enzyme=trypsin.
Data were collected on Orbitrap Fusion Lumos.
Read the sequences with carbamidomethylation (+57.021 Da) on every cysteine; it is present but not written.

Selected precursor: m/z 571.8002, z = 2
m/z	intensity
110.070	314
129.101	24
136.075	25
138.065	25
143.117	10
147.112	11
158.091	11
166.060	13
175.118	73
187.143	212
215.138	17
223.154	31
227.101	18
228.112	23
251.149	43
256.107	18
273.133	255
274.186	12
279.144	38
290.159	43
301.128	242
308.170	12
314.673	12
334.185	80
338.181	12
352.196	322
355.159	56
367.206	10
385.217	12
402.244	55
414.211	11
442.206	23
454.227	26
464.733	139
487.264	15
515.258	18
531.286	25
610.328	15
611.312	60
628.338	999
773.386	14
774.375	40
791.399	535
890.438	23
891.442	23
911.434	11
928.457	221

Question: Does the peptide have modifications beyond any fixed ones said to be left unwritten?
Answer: None to report.

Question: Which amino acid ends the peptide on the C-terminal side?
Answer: That is arginine (R).

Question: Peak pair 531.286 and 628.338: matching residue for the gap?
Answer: Observed difference: 97.052. Matching residue: proline (P). Residue mass: 97.053.

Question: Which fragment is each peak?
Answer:
* 175.12 = y1
* 274.19 = y2
* 402.24 = y3
* 531.29 = y4
* 628.34 = y5
* 314.67 = y5^2
* 791.40 = y6
* 928.46 = y7
* 464.73 = y7^2
* 215.14 = b2
* 352.20 = b3
* 515.26 = b4
* 158.09 = y1-NH3
* 385.22 = y3-NH3
* 610.33 = y5-H2O
* 611.31 = y5-NH3
* 773.39 = y6-H2O
* 774.38 = y6-NH3
* 911.43 = y7-NH3
* 334.19 = b3-H2O
* 187.14 = a2
* 487.26 = a4
* 223.15 = internal IH-CO
* 227.10 = internal PE
* 251.15 = internal IH
* 273.13 = internal HY-CO
* 301.13 = internal HY
* 355.16 = internal PEQ
* 414.21 = internal IHY
* 454.23 = internal PEQV
* 110.07 = imm. H
* 136.08 = imm. Y

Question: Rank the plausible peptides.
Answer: TIHYPEQVR (firm, 99%)

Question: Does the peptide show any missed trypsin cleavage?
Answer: No missed sites.

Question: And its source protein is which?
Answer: NADH-quinone oxidoreductase subunit I (nuoI, A5FKJ9), residues 48 to 56.

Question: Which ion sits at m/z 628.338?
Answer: The ion at m/z 628.338 is y5, corresponding to the last 5 residues (PEQVR), charge 1+.

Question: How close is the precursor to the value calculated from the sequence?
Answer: A theoretical m/z of 571.8013 puts the error at -1.9 ppm.